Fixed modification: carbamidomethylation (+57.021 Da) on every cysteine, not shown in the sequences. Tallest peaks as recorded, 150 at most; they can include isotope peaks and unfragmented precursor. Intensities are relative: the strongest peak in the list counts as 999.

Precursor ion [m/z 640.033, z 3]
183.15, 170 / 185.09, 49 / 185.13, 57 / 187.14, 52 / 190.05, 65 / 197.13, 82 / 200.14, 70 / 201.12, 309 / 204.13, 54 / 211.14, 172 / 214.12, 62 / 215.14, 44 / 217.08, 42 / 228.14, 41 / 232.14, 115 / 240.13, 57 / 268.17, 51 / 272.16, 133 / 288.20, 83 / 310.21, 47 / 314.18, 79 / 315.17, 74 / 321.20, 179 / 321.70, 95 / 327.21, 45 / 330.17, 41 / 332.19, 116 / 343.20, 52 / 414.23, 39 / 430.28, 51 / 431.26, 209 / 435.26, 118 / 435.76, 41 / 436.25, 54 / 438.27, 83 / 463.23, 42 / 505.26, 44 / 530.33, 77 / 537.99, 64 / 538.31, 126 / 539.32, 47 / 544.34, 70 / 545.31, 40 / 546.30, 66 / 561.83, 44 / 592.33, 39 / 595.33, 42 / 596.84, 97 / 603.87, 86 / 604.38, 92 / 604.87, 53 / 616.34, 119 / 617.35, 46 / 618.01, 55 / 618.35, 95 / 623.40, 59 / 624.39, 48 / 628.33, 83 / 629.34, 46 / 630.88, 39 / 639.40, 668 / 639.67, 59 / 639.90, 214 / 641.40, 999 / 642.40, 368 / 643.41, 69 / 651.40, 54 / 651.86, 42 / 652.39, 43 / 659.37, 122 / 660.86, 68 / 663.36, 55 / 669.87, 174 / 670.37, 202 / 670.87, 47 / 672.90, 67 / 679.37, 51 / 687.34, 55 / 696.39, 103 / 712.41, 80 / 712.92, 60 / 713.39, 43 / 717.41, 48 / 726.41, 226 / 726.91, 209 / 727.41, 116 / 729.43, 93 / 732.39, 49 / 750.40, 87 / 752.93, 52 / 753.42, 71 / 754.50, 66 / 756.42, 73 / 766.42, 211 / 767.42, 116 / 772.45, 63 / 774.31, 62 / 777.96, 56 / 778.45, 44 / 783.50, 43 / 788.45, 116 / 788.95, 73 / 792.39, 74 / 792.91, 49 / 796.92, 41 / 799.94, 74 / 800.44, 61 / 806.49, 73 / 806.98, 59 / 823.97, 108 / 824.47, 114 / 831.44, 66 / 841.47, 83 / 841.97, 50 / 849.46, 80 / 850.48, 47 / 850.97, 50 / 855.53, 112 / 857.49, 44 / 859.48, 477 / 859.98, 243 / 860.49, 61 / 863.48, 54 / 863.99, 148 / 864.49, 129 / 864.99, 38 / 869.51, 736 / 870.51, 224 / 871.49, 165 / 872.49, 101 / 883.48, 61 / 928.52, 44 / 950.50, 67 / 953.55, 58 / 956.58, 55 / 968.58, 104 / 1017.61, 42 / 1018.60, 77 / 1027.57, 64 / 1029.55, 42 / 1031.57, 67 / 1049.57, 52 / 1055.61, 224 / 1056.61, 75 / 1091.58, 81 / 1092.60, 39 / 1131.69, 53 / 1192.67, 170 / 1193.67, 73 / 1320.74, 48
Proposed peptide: SLAAALAQHSVPLQ(+0.98)LELR, probability 0.99
Modifications: deamidation on Q14
Explained intensity: 33%
Protein match: Tumor necrosis factor receptor type 1-associated DEATH domain protein (TRADD, Q15628)
Residues: 102-119
Organism: Homo sapiens
Neutral mass: 1917.077 Da
Order not shown by the fragments: S1-L2, L15-E16, L17-R18
Fragment annotation:
201.12,b2
214.12,int(AAA)
272.16,b3
288.20,y2
310.21,int(VPL)
343.20,b4
414.23,b5
435.26,y7^2
435.76,y7^2 13C
530.33,y4
596.84,y10^2
651.86,y11-H2O^2
659.37,y5
660.86,y11^2
696.39,y12^2
726.41,b8
727.41,b8 13C
752.93,y13^2
772.45,y6
788.45,y14^2
788.95,y14^2 13C
823.97,y15^2
824.47,y15^2 13C
850.48,y16-H2O^2
850.97,y16-NH3^2
859.48,y16^2
859.98,y16^2 13C
860.49,y16^2 13C2
863.48,b9
869.51,y7
870.51,y7 13C
950.50,b10
968.58,y8
1031.57,b11-H2O
1049.57,b11
1055.61,y9
1056.61,y9 13C
1192.67,y10
1193.67,y10 13C
1320.74,y11

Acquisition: The sample derives from Homo sapiens. Recorded for this sample: run type: fraction series; material: cell lysate tryptic digest; method: 2D SCX-RP UHPLC-MS/MS, long gradients; fraction: SCX 100 mM salt step. Peptides were generated by digestion with trypsin. Acquired with HCD fragmentation.